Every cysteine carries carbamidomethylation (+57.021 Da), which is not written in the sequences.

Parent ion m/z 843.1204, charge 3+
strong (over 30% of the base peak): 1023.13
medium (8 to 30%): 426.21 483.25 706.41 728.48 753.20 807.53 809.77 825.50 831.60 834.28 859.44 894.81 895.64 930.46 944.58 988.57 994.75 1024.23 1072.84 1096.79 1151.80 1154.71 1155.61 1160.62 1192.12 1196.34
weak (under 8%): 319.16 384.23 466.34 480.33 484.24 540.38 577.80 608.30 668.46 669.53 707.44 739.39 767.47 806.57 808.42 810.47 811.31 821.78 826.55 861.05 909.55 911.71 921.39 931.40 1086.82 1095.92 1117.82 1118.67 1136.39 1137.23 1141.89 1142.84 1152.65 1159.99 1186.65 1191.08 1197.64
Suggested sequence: unknown
Neutral mass: 2526.339 Da

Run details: Sampled organism(s): Cutibacterium granulosum DSM 20700. Enzyme used for proteolysis: trypsin. MS2 spectra: CID, acquired on Orbitrap Fusion Lumos. Low-resolution MS/MS; allow 0.5 m/z on fragment masses.